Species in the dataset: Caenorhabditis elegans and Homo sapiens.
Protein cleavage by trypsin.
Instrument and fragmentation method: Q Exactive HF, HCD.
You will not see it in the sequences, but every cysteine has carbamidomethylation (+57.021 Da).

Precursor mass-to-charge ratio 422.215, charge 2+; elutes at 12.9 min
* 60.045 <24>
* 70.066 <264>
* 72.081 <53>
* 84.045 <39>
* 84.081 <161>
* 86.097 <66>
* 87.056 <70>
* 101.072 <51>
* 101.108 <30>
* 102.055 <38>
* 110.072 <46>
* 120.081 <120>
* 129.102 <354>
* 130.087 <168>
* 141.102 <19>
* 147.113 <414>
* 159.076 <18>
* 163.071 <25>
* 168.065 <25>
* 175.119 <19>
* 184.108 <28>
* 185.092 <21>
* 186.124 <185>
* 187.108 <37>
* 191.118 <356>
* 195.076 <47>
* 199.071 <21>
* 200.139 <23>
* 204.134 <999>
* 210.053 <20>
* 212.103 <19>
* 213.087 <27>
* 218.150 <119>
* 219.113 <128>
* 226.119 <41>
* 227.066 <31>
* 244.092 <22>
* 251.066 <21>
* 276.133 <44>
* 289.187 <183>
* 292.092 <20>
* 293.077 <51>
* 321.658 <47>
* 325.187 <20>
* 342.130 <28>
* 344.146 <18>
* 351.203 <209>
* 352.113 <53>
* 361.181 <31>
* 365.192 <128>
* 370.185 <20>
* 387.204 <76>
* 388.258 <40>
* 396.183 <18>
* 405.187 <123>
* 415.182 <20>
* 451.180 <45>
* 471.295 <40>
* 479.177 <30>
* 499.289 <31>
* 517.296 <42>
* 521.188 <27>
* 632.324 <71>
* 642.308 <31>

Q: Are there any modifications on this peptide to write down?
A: None to report.

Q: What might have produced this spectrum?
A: NPDEVAAK
Conf.: confident

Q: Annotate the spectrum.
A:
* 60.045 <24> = none
* 70.066 <264> = immonium P
* 72.081 <53> = immonium V
* 84.045 <39> = immonium E-18
* 84.081 <161> = immonium K-17
* 86.097 <66> = none
* 87.056 <70> = a1
* 101.072 <51> = none
* 101.108 <30> = immonium K
* 102.055 <38> = immonium E
* 110.072 <46> = none
* 120.081 <120> = none
* 129.102 <354> = y1-18
* 130.087 <168> = y1-17
* 141.102 <19> = none
* 147.113 <414> = y1
* 159.076 <18> = none
* 163.071 <25> = none
* 168.065 <25> = none
* 175.119 <19> = none
* 184.108 <28> = a2
* 185.092 <21> = none
* 186.124 <185> = none
* 187.108 <37> = none
* 191.118 <356> = none
* 195.076 <47> = b2-17
* 199.071 <21> = none
* 200.139 <23> = y2-18
* 204.134 <999> = none
* 210.053 <20> = none
* 212.103 <19> = b2
* 213.087 <27> = none
* 218.150 <119> = y2
* 219.113 <128> = none
* 226.119 <41> = none
* 227.066 <31> = none
* 244.092 <22> = none
* 251.066 <21> = none
* 276.133 <44> = none
* 289.187 <183> = y3
* 292.092 <20> = none
* 293.077 <51> = none
* 321.658 <47> = none
* 325.187 <20> = none
* 342.130 <28> = PDE internal
* 344.146 <18> = DEV internal
* 351.203 <209> = none
* 352.113 <53> = none
* 361.181 <31> = none
* 365.192 <128> = y7^2+
* 370.185 <20> = none
* 387.204 <76> = none
* 388.258 <40> = y4
* 396.183 <18> = none
* 405.187 <123> = none
* 415.182 <20> = DEVA internal
* 451.180 <45> = none
* 471.295 <40> = none
* 479.177 <30> = none
* 499.289 <31> = y5-18
* 517.296 <42> = y5
* 521.188 <27> = none
* 632.324 <71> = y6
* 642.308 <31> = none

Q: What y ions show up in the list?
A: y1, y2, y3, y4, y5, y6 and y7.

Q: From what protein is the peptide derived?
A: Neuroglian (sax-7, Q53U87, Caenorhabditis elegans), residues 755 to 762.

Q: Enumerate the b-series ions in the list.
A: b2.